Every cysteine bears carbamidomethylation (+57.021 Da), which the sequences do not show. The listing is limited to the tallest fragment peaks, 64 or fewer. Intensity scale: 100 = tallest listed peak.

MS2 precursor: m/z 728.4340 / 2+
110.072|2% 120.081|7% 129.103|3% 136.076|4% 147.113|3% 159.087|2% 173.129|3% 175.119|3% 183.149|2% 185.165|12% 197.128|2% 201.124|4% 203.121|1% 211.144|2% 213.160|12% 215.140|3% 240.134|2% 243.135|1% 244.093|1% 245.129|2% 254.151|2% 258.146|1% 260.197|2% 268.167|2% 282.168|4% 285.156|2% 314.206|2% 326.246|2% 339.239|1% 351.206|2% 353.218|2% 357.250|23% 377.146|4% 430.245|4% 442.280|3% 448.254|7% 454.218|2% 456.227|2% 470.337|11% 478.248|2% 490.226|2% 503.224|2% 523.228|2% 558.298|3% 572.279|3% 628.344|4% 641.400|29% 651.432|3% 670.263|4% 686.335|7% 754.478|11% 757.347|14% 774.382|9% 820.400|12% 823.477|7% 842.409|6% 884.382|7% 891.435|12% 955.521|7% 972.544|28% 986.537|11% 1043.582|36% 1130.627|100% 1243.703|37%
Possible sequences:
1. VLLSAW[+31.9898]LGNLPLK (prob. 90%)
Chemical formula: C69H114N16O18; Calculated mass: 1454.8497 Da; Matched intensity: 69%; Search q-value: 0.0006; Source protein: HEAT repeat-containing protein (BN1205_026320, B6KJ39); Location: 1134-1146; Observed mass: 1454.853 Da; Order not shown by the fragments: V1-L2, G8-N9
Ion assignments: {"y1": 147.113, "y2": 260.197, "y3": 357.250, "y4": 470.337, "y6": 641.400, "y7": 754.478, "y8": 972.544, "y9": 1043.582, "y10": 1130.627, "y11": 1243.703, "b2": 213.160, "b3": 326.246, "b9": 986.537, "y1-H2O": 129.103, "y3-H2O": 339.239, "y8-NH3": 955.521, "a2": 185.165, "internal LS-CO": 173.129, "internal LP-CO": 183.149, "internal LS": 201.124, "internal LP": 211.144, "internal LGN": 285.156, "internal LLS": 314.206, "internal SAW[+31.9898]": 377.146, "internal W[+31.9898]LGN": 503.224}

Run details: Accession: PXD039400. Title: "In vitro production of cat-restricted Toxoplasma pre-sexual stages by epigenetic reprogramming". The study covers Homo sapiens and Toxoplasma gondii RH. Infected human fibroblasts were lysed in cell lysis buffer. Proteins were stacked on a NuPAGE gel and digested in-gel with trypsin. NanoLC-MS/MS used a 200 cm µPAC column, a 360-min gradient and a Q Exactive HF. Conditions of this sample: strain: RH AP2XII-1 mAID / AP2XI-2 mAID; material: infected human foreskin fibroblast cells; genotype: AP2XII-1 and AP2XI-2 conditional double knockdown (auxin-inducible degron); treatment: indole-3-acetic acid (AP2 depletion); time: 48 h; medium: DMEM with 10% fetal bovine serum. Protease used: trypsin. MS used: Q Exactive HF.